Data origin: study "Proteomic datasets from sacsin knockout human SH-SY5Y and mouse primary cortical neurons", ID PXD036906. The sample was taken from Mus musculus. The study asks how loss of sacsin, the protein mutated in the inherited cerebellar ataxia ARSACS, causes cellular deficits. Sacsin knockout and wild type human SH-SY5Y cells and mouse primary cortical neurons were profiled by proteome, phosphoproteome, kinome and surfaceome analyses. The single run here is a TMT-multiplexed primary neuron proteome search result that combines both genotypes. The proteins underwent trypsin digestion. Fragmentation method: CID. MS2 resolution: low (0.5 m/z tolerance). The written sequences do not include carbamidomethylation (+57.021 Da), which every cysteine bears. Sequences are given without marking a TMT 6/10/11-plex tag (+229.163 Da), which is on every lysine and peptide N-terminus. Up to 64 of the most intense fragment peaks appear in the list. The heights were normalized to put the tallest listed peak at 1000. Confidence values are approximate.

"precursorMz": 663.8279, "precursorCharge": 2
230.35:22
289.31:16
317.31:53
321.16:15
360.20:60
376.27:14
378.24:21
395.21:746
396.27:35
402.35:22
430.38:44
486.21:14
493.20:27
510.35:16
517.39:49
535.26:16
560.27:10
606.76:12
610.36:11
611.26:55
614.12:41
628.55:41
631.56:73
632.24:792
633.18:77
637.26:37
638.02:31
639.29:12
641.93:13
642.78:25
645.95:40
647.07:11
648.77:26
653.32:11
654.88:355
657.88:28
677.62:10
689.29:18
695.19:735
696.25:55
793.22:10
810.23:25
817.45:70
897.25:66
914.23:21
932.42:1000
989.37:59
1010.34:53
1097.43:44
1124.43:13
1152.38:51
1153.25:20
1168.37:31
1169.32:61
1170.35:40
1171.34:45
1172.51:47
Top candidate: SLSDGQDGYR
Match confidence: 99%
Formula: C52[13C]4H88N15[15N]O21
Explained intensity: 82%
Backbone bonds with an ion: 9 of 9
From protein: Semaphorin-4G (Sema4g, Q9WUH7)
Taxon: Mus musculus
Neutral mass: 1325.641 Da
Order not shown by the fragments: none
Assignments: 932.42 (b7), 632.24 (b4), 395.21 (y3), 695.19 (y6), 654.88 (precursor-H2O 2+), 633.18 (b4 13C), 817.45 (b6), 897.25 (y8), 989.37 (b8), 696.25 (y6 13C), 317.31 (b1), 1010.34 (y9), 1152.38 (b9), 517.39 (b3), 430.38 (b2), 396.27 (y3 13C), 493.20 (y4-NH3), 810.23 (y7), 402.35 (a2), 378.24 (y3-NH3), 1153.25 (b9 13C), 689.29 (b5)